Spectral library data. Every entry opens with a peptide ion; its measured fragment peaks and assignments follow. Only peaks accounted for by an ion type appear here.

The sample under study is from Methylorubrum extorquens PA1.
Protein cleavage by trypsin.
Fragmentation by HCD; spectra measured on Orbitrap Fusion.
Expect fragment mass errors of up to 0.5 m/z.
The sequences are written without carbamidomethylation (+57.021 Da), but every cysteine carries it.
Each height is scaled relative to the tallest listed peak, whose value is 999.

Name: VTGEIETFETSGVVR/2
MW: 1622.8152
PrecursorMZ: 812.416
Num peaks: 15
175.15 230 y_1
201.08 652 b_2
240.11 569 b_3-H2O
274.16 309 y_2
373.17 507 y_3
387.08 814 b_4
430.22 501 y_4
517.39 696 y_5
618.45 865 y_6
747.47 999 y_7
748.56 308 y_7+i
894.53 707 y_8
995.57 778 y_9
1124.72 887 y_10
1237.82 529 y_11
ID confidence: almost certain

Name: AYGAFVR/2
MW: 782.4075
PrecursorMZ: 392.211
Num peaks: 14
120.15 109 imm F
136.12 999 imm Y
175.13 158 y_1
207.09 615 a_2
257.17 63 y_2-NH3
292.15 62 b_3
404.20 37 y_3-NH3
421.26 66 y_3
492.30 81 y_4
493.25 19 y_4+i
532.34 24 y_5-NH3
549.39 879 y_5
550.41 211 y_5+i
712.42 46 y_6
ID confidence: almost certain

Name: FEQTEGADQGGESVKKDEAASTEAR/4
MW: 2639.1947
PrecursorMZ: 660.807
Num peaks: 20
120.21 578 imm F
246.17 419 y_2
249.06 591 a_2
277.13 292 b_2
464.82 131 y_13^3
506.35 198 b_4
545.96 393 y_16^3
563.37 309 y_5
626.76 220 y_18^3
634.35 342 y_6
669.68 730 y_20^3 or b_19^3
696.71 313 y_13^2
705.55 171 y_7
746.44 481 y_22^3 or b_7-NH3
760.82 177 y_14^2
789.37 541 y_15^2
818.17 999 y_16^2
939.93 522 y_18^2
1003.88 270 b_19^2 or y_20^2
1077.74 159 y_10
ID confidence: almost certain